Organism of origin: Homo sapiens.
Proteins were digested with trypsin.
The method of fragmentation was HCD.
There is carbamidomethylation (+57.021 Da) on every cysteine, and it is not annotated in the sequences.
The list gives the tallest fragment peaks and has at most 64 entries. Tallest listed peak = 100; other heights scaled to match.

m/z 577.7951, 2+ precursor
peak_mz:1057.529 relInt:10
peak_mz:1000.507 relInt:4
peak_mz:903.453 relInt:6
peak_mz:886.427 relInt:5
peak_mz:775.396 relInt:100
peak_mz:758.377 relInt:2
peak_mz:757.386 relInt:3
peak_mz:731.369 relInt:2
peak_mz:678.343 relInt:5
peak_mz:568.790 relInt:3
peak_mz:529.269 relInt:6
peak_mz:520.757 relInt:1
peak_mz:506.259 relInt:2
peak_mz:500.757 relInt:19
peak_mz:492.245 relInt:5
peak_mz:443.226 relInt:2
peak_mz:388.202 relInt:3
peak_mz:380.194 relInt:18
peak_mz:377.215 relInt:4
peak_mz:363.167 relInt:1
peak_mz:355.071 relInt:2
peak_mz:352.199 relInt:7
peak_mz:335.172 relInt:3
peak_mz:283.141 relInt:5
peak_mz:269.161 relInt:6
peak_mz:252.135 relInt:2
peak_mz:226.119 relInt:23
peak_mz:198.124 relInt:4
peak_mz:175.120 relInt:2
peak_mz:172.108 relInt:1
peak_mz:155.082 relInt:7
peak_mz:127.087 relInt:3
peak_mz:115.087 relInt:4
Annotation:
- 775.40: y7+
- 226.12: internal-PQ
- 500.76: y9++
- 380.19: b4+
- 1057.53: y10+
- 155.08: b2+
- 352.20: a4+
- 529.27: y10++
- 903.45: y8+
- 492.25: y9-NH3++
- 678.34: y6+
- 886.43: y8-NH3+
- 283.14: internal-GPQ
- 198.12: internal-PQ-CO
- 1000.51: y9+
- 377.22: y3+
- 757.39: y7-H2O+
- 388.20: y7++
- 127.09: a2+
- 568.79: parent-H2O++
- 506.26: y4+
- 252.14: b3+
- 443.23: y8-H2O++
- 175.12: y1+
- 520.76: y10-NH3++
- 363.17: b4-NH3+
Peptide: PGPQPTAETTR
Confidence: 99%
PTMs: none
Explained intensity: 92%
Backbone bonds with an ion: 8 of 10
From protein: Beta-arrestin-1 (ARRB1, P49407)
Organism: Homo sapiens
Residues the ladder does not order: T6-A7